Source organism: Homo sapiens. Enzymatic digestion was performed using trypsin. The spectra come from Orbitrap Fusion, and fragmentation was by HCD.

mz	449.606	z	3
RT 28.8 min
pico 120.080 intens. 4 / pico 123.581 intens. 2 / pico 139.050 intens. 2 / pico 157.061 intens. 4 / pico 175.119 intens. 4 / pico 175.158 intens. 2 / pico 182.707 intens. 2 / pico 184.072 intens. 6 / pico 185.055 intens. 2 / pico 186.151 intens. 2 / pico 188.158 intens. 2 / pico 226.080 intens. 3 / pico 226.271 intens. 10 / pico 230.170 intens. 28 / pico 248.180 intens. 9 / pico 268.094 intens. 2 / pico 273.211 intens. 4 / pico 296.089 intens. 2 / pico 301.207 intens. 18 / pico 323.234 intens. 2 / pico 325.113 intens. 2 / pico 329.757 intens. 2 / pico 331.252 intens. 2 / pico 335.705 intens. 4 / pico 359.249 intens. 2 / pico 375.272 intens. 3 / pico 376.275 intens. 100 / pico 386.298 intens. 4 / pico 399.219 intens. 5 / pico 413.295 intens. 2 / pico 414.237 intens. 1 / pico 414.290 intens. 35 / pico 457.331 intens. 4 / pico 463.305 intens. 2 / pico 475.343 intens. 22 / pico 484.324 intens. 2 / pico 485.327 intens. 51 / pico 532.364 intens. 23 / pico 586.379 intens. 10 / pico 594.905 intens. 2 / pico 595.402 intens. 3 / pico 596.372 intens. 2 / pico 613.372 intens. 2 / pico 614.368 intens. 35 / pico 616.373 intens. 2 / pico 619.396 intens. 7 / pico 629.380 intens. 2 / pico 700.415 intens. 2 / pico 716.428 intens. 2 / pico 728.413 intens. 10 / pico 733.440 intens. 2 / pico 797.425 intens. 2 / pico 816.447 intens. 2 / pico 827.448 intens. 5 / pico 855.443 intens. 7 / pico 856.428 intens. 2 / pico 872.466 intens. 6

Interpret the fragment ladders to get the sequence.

Precursor neutral mass is 1345.796 Da (m/z 449.606, charge state 3+).

y series, C-terminal end first, starting from the mass of water plus a proton (19.018):
y1 376.275: +357.257 = K(+229.16)
y2 475.343: +99.068 = V
y3 532.364: +57.021 = G
y4 619.396: +87.032 = S
y5 733.440: +114.044 = N
Interval from the last y ion to the full peptide (MH+): 613.36 = residues left unassigned

b ions, from the N-terminus, starting at a proton (1.007):
b1 301.207: +300.200 = A with the terminal +229.16
b2 414.290: +113.083 = L/I
b3 485.327: +71.037 = A
b4 614.368: +129.041 = E
b5 728.413: +114.045 = N
b7 872.466: +144.053 = perhaps G + S (order unknown)
End of the b ladder to MH+ - H2O: 456.33 = perhaps K(+229.16) + V (order unknown)

Record: peptide (+229.16)-ALAENSGVK(+229.16), matched; mass 1345.797 Da, calculated. Caveat: nothing in these steps tells L from I.

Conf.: very strong
Peak assignments:
| m/z | ion |
|---|---|
| 376.275 | y1 |
| 475.343 | y2 |
| 532.364 | y3 |
| 619.396 | y4 |
| 733.440 | y5 |
| 301.207 | b1 |
| 414.290 | b2 |
| 485.327 | b3 |
| 614.368 | b4 |
| 728.413 | b5 |
| 872.466 | b7 |
| 359.249 | y1-NH3 |
| 855.443 | b7-NH3 |
| 273.211 | a1 |
| 386.298 | a2 |
| 457.331 | a3 |
| 586.379 | a4 |
| 700.415 | a5 |
| 230.170 | tag ion |